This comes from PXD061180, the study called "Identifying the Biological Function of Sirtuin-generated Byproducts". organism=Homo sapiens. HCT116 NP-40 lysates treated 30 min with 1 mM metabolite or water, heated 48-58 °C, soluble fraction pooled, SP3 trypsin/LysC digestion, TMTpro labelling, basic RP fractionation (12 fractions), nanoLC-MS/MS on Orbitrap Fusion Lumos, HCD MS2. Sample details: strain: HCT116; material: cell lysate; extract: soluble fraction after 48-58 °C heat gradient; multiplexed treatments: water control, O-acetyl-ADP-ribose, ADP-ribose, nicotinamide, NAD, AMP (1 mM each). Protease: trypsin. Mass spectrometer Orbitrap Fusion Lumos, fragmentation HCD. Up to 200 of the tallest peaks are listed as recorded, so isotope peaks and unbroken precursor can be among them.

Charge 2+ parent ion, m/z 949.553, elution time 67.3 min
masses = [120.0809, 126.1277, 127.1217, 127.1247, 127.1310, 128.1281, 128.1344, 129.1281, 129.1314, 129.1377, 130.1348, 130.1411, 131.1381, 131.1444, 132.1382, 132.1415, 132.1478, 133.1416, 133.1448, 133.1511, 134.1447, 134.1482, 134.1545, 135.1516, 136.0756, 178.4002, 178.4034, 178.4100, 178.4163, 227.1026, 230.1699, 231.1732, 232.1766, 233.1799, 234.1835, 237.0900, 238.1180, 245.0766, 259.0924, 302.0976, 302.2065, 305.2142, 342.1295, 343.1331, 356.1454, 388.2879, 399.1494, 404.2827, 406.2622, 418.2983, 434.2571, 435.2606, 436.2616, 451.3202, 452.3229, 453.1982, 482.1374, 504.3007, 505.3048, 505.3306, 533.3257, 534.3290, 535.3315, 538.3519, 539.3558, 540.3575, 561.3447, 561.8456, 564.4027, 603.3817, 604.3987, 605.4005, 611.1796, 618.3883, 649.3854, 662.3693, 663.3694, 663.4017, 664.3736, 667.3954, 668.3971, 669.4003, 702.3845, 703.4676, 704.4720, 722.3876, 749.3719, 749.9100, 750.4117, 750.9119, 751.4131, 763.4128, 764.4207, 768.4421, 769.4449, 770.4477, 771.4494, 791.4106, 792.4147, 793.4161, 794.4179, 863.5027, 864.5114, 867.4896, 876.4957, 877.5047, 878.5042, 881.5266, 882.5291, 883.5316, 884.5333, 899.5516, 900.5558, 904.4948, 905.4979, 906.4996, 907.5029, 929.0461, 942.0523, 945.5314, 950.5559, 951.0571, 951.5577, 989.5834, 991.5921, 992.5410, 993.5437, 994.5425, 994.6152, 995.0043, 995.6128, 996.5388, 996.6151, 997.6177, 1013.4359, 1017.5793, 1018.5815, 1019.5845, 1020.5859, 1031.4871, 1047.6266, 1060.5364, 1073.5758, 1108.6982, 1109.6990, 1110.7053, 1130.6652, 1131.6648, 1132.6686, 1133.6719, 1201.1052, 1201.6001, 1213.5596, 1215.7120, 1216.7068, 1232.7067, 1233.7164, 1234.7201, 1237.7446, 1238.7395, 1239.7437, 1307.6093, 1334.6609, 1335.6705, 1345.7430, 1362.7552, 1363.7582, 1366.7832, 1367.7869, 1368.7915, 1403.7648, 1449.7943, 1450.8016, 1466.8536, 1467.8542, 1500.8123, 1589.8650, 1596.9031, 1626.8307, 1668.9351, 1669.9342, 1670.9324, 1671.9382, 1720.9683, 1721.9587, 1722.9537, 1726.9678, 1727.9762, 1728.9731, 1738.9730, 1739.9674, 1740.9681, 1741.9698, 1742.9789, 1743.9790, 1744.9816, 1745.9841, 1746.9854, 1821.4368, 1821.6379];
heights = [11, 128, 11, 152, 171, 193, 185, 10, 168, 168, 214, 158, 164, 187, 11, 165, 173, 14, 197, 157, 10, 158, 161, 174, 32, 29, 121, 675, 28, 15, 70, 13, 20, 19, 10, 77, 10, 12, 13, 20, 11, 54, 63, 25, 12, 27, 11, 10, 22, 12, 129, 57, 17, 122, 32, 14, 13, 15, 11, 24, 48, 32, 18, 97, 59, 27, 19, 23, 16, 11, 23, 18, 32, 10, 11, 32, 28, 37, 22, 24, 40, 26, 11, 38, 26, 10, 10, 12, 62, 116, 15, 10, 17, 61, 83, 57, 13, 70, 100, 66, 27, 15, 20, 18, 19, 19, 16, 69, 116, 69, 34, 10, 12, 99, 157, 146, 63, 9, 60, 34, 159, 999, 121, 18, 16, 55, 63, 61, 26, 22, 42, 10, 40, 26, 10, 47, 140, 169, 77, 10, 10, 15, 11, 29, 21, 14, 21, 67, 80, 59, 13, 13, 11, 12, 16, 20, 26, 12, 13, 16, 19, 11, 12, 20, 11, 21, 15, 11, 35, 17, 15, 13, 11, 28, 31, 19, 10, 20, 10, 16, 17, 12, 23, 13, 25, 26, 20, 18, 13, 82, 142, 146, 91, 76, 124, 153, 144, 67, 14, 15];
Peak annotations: 451.3202 is y1 +K(tmtpro), 538.3519 is y2 +S, 667.3954 is y3 +E, 768.4421 is y4 +T, 881.5266 is y5 +L, 994.6152 is y6 +I, 434.2571 is b1 +(tmtpro)-E, 533.3257 is b2 +V, 662.3693 is b3 +E, 791.4106 is b4 +E, 904.4948 is b5 +L, 1017.5793 is b6 +I, 1130.6652 is b7 +L, 649.3854 is y3-H2O, 406.2622 is a1, 505.3306 is a2, 763.4128 is a4, 876.4957 is a5, 989.5834 is a6, 305.2142 is tag ion, 126.1277 is reporter, 127.1217 is reporter, 127.1247 is reporter, 127.1310 is reporter, 128.1281 is reporter, 128.1344 is reporter, 129.1281 is reporter, 129.1314 is reporter, 129.1377 is reporter, 130.1348 is reporter, 130.1411 is reporter, 131.1381 is reporter, 131.1444 is reporter, 132.1382 is reporter, 132.1415 is reporter, 132.1478 is reporter, 133.1416 is reporter, 133.1448 is reporter, 133.1511 is reporter, 134.1447 is reporter, 134.1482 is reporter, 134.1545 is reporter, 135.1516 is reporter, 435.2606 is b1 M+1, 436.2616 is b1 M+2, 452.3229 is y1 M+1, 534.3290 is b2 M+1, 535.3315 is b2 M+2, 539.3558 is y2 M+1, 540.3575 is y2 M+2, 663.3694 is b3 M+1, 664.3736 is b3 M+2, 877.5047 is a5 M+1, 878.5042 is a5 M+2
Candidate: (tmtpro)-EVEELILTESK(tmtpro) - 99%
Formula: C72[13C]14H146N14[15N]4O28
Bond coverage: 10 of 10
Source protein: Apoptosis inhibitor 5 (API5, Q9BZZ5)
Position in protein: 170-180
Species: Homo sapiens
Neutral mass: 1897.091 Da